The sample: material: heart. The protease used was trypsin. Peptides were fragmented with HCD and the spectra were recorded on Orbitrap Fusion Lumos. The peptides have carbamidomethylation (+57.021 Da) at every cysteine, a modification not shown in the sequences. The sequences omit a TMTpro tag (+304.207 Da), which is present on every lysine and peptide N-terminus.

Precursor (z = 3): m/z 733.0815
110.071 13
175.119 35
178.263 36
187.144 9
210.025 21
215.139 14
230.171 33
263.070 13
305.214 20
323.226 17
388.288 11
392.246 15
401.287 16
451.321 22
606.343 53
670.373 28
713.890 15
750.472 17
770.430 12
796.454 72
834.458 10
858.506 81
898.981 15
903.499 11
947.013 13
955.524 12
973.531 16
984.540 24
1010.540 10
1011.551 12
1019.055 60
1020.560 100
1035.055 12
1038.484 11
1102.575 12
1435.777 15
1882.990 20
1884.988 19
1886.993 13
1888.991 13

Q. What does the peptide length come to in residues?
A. It has 14 residues.

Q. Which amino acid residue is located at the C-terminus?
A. Residue: arginine (R).

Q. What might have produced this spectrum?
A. SVDGKEDSIQELLR (very high, 99%)

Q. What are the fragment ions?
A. {"175.119": "y1", "401.287": "y3", "858.506": "y7", "973.531": "y8", "1102.575": "y9", "796.454": "y11(2+)", "903.499": "y13(2+)", "392.246": "b1", "606.343": "b3", "670.373": "b7(2+)", "713.890": "b8(2+)", "770.430": "b9(2+)", "834.458": "b10(2+)", "898.981": "b11(2+)", "955.524": "b12(2+)", "947.013": "b12-NH3(2+)", "305.214": "tag ion"}

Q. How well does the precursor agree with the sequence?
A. Calc. m/z 733.0822, error -0.9 ppm.